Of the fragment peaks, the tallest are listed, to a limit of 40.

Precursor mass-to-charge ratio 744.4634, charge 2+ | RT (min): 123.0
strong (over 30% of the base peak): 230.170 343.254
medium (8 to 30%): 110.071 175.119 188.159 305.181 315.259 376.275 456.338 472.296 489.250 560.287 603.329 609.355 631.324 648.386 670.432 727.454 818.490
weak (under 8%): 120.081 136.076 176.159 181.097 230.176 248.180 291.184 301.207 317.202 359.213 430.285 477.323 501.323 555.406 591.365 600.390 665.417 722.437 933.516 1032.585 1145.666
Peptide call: (tmt)-LLVDGLGNTK(tmt)
How sure: 99%
Lower-ranked matches: none
Calculated monoisotopic mass: 1486.9125 Da | Mass error: -0.2 ppm | Backbone bonds with an ion: 9 of 9 | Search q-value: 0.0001 | Observed mass: 1486.912 Da
Marked peaks: {"y1": 376.275, "y2": 477.323, "y3": 591.365, "y4": 648.386, "y6": 818.490, "y7": 933.516, "y8": 1032.585, "y9": 1145.666, "b1": 343.254, "b2": 456.338, "b3": 555.406, "b4": 670.432, "b5": 727.454, "a1": 315.259, "whole tag": 230.170}

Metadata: Sampled organism(s): Sus scrofa domesticus. The study compares lung proteomes of control pigs and pigs that breathed hydrogen sulfide, using this as a test case for MS2, SPS-MS3 and real-time-search MS3 acquisition of TMT-labelled peptides. All conditions are pooled in one TMT 11-plex, so each run holds a mix of control and H2S samples and differs only in acquisition method. Sample conditions: material: lung tissue; tmt mix: control and hydrogen sulfide inhalation lung samples; fraction: fraction 4. Digested with trypsin. Note that the data were acquired on Orbitrap Fusion Lumos with HCD fragmentation.